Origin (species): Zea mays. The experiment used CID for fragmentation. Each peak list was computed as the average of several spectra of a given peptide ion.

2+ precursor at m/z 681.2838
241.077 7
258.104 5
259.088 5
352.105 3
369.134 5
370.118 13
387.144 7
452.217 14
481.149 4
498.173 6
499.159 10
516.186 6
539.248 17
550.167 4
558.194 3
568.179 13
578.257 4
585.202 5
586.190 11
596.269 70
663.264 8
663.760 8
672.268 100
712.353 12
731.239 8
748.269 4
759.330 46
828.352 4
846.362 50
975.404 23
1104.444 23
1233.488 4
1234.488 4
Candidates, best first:
* QEEESYGSGYGR, 99%
Calculated mass: 1360.5531 Da
Residues whose order the peaks leave open: G9-R12
Assigned peaks: b_2-17 (241.077), b_2 (258.104), EE internal (259.088), b_3-18 (369.134), b_3-17 (370.118), b_3 (387.144), y_4 (452.217), b_4-18 (498.173), b_4-17 (499.159), b_4 (516.186), y_5 (539.248), y_6-18 (578.257), b_5-18 (585.202), b_5-17 (586.190), y_6 (596.269), precursor-18(2+) (672.268), b_6-18 (748.269), y_7 (759.330), y_8-18 (828.352), y_8 (846.362), y_9 (975.404), y_10 (1104.444), y_11 (1233.488), y_11 13C (1234.488)